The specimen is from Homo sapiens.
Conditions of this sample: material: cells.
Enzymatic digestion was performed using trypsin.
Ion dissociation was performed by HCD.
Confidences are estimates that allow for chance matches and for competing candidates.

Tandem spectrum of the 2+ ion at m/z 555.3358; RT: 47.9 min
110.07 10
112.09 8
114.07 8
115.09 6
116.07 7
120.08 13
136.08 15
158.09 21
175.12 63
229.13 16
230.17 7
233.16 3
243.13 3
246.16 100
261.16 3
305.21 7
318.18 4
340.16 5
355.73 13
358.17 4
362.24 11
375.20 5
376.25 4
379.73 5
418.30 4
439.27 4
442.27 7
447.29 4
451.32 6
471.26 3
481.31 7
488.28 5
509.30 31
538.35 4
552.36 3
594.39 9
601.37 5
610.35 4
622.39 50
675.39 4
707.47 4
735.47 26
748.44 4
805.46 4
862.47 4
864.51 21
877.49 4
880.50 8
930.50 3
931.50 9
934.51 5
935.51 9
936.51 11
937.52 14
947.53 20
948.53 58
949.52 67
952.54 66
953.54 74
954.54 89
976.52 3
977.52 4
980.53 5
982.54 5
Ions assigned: y1 at 175.12; y2 at 246.16; y3 at 375.20; y4 at 488.28; y5 at 601.37; y6 at 748.44; b1 at 362.24; b2 at 509.30; b3 at 622.39; b4 at 735.47; b5 at 864.51; y1-NH3 at 158.09; y2-NH3 at 229.13; y3-NH3 at 358.17; y4-NH3 at 471.26; a2 at 481.31; a3 at 594.39; a4 at 707.47; R-NH3 immonium at 112.09; F immonium at 120.08; tag ion at 305.21
Suggested sequence: (tmtpro)-GFLLEAR, probability 99%
Modifications: a TMTpro tag on the N-terminus
Monoisotopic mass: 1108.6565 Da
Bonds covered: 6 of 6
Source protein: Ferric-chelate reductase 1 (FRRS1, Q6ZNA5)
Location: 75-81
Taxon: Homo sapiens
Measured neutral mass: 1108.657 Da
Stretches of unproven order: none